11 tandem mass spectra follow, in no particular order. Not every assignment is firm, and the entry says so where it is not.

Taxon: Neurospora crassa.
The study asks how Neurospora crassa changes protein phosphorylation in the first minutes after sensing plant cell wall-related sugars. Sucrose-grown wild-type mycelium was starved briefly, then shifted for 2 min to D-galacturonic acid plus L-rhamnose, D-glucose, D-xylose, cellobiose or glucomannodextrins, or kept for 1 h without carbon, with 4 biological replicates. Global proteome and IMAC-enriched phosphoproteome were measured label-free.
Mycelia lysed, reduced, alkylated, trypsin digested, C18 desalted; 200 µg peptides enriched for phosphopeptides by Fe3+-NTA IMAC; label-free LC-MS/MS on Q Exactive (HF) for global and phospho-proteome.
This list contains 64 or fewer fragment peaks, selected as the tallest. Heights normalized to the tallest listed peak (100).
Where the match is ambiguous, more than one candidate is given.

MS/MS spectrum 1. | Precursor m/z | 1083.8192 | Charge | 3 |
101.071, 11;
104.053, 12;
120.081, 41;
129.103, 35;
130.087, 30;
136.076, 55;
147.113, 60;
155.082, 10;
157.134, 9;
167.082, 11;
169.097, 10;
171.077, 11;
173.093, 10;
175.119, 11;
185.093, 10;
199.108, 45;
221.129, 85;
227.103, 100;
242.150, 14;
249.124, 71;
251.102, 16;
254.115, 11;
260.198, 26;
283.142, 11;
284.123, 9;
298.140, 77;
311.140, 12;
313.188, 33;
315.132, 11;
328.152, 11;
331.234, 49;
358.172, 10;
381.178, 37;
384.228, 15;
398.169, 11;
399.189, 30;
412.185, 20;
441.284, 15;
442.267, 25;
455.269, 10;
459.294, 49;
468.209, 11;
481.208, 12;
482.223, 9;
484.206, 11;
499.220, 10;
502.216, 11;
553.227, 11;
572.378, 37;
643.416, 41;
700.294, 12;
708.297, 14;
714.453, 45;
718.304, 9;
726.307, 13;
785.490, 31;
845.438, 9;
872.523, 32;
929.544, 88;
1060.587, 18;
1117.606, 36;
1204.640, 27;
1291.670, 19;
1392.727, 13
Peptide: unassigned

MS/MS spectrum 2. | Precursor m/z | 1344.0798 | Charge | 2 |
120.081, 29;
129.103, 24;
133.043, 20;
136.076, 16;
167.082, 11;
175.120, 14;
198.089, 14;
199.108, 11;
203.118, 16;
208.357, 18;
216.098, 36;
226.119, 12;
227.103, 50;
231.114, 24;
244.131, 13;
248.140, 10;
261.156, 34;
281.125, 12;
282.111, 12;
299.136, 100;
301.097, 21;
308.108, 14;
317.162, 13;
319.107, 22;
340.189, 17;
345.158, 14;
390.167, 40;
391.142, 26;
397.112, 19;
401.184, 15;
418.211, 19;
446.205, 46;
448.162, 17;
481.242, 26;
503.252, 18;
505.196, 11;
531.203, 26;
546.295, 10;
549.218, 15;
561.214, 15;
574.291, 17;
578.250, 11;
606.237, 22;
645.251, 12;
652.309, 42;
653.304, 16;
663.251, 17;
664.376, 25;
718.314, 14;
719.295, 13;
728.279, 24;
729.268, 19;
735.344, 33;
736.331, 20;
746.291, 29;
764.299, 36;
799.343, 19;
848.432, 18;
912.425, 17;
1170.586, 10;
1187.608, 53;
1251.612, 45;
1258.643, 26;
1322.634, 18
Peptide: no reliable match

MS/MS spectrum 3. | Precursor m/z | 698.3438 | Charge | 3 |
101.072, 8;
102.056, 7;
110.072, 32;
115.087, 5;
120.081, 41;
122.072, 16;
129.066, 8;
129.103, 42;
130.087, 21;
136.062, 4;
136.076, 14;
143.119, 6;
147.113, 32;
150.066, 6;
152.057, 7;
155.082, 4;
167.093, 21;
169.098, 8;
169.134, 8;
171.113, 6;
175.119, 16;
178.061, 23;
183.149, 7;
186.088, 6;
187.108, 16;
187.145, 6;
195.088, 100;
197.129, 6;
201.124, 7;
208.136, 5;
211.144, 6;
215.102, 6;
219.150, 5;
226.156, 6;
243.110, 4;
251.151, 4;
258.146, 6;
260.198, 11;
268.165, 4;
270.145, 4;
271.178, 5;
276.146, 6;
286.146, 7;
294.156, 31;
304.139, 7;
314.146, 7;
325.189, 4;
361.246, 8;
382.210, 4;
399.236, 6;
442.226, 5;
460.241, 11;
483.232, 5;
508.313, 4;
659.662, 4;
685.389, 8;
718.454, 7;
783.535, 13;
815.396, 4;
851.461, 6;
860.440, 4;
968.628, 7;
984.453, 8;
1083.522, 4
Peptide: no reliable match

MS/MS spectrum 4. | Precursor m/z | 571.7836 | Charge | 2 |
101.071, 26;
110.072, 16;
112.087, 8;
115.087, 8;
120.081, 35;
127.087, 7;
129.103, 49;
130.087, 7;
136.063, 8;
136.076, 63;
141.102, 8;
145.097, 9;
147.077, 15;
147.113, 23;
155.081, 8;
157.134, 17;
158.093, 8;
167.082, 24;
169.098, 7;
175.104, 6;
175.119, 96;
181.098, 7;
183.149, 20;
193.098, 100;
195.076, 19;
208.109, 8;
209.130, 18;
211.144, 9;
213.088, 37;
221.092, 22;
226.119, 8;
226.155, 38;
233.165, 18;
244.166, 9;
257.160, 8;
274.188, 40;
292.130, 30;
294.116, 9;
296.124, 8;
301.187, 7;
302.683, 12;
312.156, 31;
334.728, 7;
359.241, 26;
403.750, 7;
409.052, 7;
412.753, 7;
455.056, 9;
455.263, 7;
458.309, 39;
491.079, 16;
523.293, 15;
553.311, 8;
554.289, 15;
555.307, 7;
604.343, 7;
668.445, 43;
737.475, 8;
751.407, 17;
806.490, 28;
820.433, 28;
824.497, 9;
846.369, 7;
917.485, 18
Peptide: GYSS(ph)PIVALR
Match confidence: 90%
Alternative assignments: GYS(ph)SPIVALR [5%]
Explained intensity: 35%
Assignments, assuming the first: 193.098 is a2, 175.119 is y1, 136.076 is Imm-Y, 668.445 is y6, 458.309 is y4, 359.241 is y3, 221.092 is b2, 824.497 is y8-H3PO4, 158.093 is y1-NH3, 112.087 is Imm-R-NH3, 737.475 is y7-H3PO4, 334.728 is y6²⁺, 412.753 is y8-H3PO4²⁺

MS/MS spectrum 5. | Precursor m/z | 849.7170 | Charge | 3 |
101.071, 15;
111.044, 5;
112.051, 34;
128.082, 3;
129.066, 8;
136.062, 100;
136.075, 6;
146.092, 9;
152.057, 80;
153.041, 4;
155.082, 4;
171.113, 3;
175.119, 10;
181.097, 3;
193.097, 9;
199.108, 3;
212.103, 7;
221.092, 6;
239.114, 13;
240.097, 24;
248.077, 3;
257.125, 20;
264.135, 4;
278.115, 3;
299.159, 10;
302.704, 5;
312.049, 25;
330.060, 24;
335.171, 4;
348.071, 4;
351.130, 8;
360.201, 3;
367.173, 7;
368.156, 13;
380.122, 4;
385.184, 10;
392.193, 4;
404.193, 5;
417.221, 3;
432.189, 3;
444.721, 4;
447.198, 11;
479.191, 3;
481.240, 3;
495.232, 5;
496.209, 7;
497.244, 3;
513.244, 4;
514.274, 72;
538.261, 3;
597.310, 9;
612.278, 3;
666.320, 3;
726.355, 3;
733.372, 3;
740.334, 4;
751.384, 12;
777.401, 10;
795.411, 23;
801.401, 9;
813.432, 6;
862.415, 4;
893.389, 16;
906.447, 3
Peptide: not identified

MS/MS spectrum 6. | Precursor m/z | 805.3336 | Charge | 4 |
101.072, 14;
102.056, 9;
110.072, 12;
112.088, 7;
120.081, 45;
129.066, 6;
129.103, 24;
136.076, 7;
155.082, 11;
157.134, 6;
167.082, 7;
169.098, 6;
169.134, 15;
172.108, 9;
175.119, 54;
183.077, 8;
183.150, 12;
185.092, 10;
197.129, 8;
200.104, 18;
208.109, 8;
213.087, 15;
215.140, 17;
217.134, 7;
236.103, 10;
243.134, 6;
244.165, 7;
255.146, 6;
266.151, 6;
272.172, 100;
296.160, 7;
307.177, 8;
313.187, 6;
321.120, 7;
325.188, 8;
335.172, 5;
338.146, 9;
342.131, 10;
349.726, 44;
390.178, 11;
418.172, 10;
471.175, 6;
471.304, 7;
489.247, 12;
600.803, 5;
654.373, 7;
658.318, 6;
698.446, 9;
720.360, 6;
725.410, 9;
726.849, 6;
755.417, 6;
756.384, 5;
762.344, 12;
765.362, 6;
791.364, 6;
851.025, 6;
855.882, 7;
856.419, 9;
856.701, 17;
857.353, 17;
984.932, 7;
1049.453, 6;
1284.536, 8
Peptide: no confident match

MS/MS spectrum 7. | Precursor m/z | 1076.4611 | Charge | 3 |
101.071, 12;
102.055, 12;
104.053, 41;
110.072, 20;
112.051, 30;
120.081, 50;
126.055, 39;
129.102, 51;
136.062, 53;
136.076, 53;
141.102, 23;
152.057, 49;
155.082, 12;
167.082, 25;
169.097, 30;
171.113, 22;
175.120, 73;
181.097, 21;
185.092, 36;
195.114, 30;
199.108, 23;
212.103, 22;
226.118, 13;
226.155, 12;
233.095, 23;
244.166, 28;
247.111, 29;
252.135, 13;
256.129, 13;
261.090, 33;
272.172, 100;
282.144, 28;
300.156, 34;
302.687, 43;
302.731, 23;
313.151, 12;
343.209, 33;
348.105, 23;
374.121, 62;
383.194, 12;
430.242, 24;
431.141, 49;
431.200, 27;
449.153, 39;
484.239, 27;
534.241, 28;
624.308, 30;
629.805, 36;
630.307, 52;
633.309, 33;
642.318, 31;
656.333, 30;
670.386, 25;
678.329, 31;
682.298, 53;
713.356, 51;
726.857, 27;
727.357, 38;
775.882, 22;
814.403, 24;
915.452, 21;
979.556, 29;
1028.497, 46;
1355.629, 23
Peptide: no reliable match

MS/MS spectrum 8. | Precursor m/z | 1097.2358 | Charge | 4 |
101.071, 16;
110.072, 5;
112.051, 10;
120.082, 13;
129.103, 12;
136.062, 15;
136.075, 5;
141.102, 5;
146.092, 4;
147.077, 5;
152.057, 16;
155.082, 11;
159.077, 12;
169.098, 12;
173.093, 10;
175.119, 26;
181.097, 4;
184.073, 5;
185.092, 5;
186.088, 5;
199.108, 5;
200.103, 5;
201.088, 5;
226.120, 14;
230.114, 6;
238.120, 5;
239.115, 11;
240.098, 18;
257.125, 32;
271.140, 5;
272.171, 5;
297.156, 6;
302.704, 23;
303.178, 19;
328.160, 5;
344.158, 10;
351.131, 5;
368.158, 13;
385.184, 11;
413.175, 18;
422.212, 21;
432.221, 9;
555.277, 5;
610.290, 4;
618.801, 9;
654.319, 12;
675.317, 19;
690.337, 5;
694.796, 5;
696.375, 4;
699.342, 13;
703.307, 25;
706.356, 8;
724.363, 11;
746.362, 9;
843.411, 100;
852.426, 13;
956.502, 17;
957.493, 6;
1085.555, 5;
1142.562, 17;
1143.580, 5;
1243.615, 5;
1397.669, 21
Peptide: no reliable match

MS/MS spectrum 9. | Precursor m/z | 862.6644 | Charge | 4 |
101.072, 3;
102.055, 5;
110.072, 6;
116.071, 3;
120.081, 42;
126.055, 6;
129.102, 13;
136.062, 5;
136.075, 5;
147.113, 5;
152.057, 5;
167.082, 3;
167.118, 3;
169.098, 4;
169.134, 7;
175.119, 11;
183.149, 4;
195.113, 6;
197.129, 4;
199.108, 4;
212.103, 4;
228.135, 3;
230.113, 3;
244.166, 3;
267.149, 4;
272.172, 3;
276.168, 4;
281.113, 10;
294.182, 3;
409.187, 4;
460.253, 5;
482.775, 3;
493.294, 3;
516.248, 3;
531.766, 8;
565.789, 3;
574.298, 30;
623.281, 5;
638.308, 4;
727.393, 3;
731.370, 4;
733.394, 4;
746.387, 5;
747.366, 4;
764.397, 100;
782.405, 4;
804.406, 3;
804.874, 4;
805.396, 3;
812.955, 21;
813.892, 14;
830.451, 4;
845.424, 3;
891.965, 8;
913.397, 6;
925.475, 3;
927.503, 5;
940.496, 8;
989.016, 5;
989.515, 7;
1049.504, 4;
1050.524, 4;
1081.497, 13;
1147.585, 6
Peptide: unknown

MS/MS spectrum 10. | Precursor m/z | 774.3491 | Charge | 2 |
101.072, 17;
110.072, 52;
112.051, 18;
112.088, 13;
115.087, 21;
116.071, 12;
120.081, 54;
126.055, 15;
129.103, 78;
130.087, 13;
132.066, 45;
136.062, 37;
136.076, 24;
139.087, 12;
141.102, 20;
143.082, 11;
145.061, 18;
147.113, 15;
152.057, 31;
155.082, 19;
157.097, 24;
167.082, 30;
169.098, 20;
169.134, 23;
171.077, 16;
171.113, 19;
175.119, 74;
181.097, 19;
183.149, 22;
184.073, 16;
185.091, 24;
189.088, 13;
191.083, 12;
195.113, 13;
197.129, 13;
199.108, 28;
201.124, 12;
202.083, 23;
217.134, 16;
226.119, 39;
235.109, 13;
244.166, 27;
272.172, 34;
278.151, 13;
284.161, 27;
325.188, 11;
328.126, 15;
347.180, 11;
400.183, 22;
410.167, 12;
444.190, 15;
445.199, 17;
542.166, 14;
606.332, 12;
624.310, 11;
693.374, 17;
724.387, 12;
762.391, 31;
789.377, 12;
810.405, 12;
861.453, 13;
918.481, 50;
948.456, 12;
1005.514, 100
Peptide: GSSNVSGVS(ph)SGFLNR
Match confidence: 95%
Explained intensity: 28%
Assignments: 1005.514 is y10-H3PO4, 175.119 is y1, 120.081 is Imm-F, 918.481 is y9-H3PO4, 762.391 is y7-H3PO4, 145.061 is b2, 445.199 is b5, 693.374 is y6, 328.126 is b4-H2O, 861.453 is y8-H3PO4, 112.088 is Imm-R-NH3, 606.332 is y5

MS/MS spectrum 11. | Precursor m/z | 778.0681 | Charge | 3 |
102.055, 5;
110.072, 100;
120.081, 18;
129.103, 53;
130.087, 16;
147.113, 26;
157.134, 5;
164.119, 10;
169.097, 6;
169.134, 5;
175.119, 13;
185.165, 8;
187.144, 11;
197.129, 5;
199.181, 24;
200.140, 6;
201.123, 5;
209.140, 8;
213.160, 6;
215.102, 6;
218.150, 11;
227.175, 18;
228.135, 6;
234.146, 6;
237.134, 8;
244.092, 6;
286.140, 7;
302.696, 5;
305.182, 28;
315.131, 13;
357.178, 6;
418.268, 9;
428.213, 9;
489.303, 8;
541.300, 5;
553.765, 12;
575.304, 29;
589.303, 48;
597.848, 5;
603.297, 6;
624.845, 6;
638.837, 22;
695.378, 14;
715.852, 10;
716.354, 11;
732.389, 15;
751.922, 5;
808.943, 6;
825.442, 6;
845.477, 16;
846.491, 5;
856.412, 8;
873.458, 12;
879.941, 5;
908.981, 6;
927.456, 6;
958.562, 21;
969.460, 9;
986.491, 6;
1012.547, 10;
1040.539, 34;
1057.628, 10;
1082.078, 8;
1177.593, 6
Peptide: VS(ph)STLDRDAIHVLINEAISAK
Match confidence: 65%
Alternative assignments: VSS(ph)TLDRDAIHVLINEAISAK [20%]; VSST(ph)LDRDAIHVLINEAISAK [10%]
Assignments, assuming the first: 110.072 is Imm-H, 129.103 is y1-H2O, 589.303 is b11-H3PO4²⁺, 1040.539 is b10-H3PO4, 305.182 is y3, 147.113 is y1, 199.181 is internal LI-CO, 638.837 is b12-H3PO4²⁺, 958.562 is y9, 227.175 is internal LI, 845.477 is y8, 130.087 is y1-NH3, 732.389 is y7, 695.378 is b13-H3PO4²⁺, 315.131 is internal NEA, 873.458 is b16-H3PO4²⁺, 218.150 is y2, 1057.628 is y10, 428.213 is internal INEA, 418.268 is y4, 489.303 is y5, 209.140 is internal HV-CO, 185.165 is internal VL-CO, 856.412 is b8-H3PO4, 237.134 is internal HV, 244.092 is internal NE, 200.140 is y2-H2O, 213.160 is internal VL, 228.135 is internal IN, 1177.593 is b11-H3PO4, 169.097 is b2-H3PO4, 908.981 is b17-H3PO4²⁺, 808.943 is b15-H3PO4²⁺, 357.178 is b4-H3PO4, 927.456 is b9-H3PO4, 201.123 is y2-NH3, 846.491 is y8 isotope, 102.055 is Imm-E, 597.848 is y11²⁺, 751.922 is b14-H3PO4²⁺